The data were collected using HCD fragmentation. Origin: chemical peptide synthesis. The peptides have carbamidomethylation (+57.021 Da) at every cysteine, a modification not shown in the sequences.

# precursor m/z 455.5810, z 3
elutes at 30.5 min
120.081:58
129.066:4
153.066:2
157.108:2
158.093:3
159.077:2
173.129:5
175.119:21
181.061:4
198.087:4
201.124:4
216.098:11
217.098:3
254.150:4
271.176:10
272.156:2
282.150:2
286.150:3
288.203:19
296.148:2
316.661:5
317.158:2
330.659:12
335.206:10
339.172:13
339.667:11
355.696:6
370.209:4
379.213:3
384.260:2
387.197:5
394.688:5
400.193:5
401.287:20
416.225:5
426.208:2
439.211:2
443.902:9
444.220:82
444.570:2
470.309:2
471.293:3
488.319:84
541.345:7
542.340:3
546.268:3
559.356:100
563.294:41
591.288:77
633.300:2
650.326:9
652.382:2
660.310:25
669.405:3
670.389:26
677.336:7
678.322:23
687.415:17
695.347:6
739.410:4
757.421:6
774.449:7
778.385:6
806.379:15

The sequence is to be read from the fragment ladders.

The precursor at m/z 455.5810 with charge 3+ has a neutral mass of 1363.721 Da.

The y ions, taken from the C-terminus, build up from water plus a proton (19.018):
y1 175.119: +156.101 = R
y2 288.203: +113.084 = L/I
y3 401.287: +113.084 = L/I
y4 488.319: +87.032 = S
y5 559.356: +71.037 = A
y6 687.415: +128.059 = Q
y7 774.449: +87.034 = S
Beyond the last y ion, up to the whole peptide (MH+): 590.28 = a stretch of undetermined residues

The b-ion series, read from the N-terminus, with a start of 1.007 (one proton):
b2 286.150: +285.143 = a gap that could be E + R, or V + W
b3 387.197: +101.047 = T
b4 444.220: +57.023 = G
b5 591.288: +147.068 = F
b6 678.322: +87.034 = S
b7 806.379: +128.057 = Q

Putting the steps together: {285.143}TGFSQASLLR. This is not a full sequence. Read L as L or I.

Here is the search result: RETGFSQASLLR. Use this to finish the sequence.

RE weighs 285.144, for the gap of 285.143.
Peptide mass: 1363.721 Da (calculated).

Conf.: almost certain
Marked peaks: imm(F) (120.081); y(1)-H2O (157.108); y(1)-NH3 (158.093); int. TG (159.077); int. SL-CO (173.129); y(1) (175.119); int. SQ-H2O (198.087); int. SL (201.124); int. SQ (216.098); y(2)-NH3 (271.176); b(2) (286.150); y(2) (288.203); b(5)²⁺ (296.148); b(6)-H2O²⁺ (330.659); y(6)-H2O²⁺ (335.206); b(6)²⁺ (339.667); y(7)-NH3²⁺ (379.213); y(3)-NH3 (384.260); b(3) (387.197); b(7)-H2O²⁺ (394.688); y(3) (401.287); a(4) (416.225); b(4)-H2O (426.208); b(8)²⁺ (439.211); b(4) (444.220); y(4)-H2O (470.309); y(4)-NH3 (471.293); y(4) (488.319); y(5)-H2O (541.345); y(5) (559.356); a(5) (563.294); b(5) (591.288); a(6) (650.326); b(6)-H2O (660.310); y(6)-H2O (669.405); y(6)-NH3 (670.389); b(6) (678.322); y(6) (687.415); y(7)-NH3 (757.421); y(7) (774.449); a(7) (778.385); b(7) (806.379)